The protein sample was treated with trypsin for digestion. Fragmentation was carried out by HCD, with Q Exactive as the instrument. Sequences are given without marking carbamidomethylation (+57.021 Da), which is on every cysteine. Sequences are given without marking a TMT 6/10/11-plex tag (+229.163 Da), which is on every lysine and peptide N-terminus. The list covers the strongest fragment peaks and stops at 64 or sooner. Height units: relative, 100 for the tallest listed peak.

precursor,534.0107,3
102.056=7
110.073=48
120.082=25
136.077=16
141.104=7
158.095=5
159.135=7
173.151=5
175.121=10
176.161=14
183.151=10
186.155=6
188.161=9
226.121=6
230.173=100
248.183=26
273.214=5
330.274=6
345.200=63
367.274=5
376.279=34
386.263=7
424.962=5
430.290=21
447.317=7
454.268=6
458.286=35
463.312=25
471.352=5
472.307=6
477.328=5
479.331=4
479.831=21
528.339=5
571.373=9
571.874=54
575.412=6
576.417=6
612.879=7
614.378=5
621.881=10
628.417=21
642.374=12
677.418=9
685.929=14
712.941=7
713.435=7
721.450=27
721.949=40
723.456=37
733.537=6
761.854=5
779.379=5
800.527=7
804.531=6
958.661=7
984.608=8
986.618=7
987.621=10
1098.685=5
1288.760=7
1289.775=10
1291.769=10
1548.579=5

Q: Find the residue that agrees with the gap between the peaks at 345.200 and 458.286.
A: The gap amounts to 113.086; the matching residue is leucine or isoleucine (L/I) at residue mass 113.084.

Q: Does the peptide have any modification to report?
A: None to report.

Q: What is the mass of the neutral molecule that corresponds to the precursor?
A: (m/z − 1.00728) × 3 = 1599.010 Da.

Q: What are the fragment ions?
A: 376.279 (y1 +K), 733.537 (y2 +K), 367.274 (y2^2), 958.661 (y4 +PQ), 479.831 (y4^2), 571.874 (y6^2 +PS), 628.417 (y7^2 +L), 345.200 (b1 +D), 458.286 (b2 +L), 642.374 (b4 +PS), 612.879 (b7^2 +PQK), 430.290 (a2), 614.378 (a4), 528.339 (parent-17^3), 230.173 (tag ion)

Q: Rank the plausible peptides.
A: DLPSPQKK
Certainty: very high
Other possibilities: nothing close

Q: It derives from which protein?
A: Immunoglobulin heavy constant mu (Ighm, P01872, Mus musculus), residues 310 to 317.